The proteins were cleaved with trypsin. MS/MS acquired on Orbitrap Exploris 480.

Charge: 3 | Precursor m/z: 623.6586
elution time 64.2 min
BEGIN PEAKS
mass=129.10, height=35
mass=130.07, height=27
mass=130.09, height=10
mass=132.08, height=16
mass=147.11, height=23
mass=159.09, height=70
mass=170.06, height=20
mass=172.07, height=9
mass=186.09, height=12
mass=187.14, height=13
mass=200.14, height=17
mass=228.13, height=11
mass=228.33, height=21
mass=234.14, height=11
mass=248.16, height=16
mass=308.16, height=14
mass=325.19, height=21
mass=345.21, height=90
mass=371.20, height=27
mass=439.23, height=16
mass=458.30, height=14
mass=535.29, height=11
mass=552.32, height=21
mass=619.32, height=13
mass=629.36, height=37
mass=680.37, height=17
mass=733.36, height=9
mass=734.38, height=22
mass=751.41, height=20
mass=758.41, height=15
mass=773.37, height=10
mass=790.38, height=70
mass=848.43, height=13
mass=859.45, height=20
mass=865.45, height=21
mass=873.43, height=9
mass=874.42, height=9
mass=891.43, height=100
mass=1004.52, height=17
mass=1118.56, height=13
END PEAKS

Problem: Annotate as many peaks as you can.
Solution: 147.11: y1 +K, 234.14: y2 +S, 371.20: y3 +H, 619.32: y5 +TF, 733.36: y6 +N, 790.38: y7 +G, 891.43: y8 +T, 1004.52: y9 +I, 1118.56: y10 +N, 325.19: b3 +NPI, 439.23: b4 +N, 552.32: b5 +L, 680.37: b6 +Q, 751.41: b7 +A, 865.45: b8 +N, 129.10: y1-H2O, 130.09: y1-NH3, 873.43: y8-H2O, 308.16: b3-NH3, 535.29: b5-NH3, 734.38: b7-NH3, 848.43: b8-NH3, 172.07: internal-GN, 186.09: internal-AN, 200.14: internal-IN-CO, 228.13: internal-IN

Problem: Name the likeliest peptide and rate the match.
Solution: NPINLQANITGNTFHSK - 0.95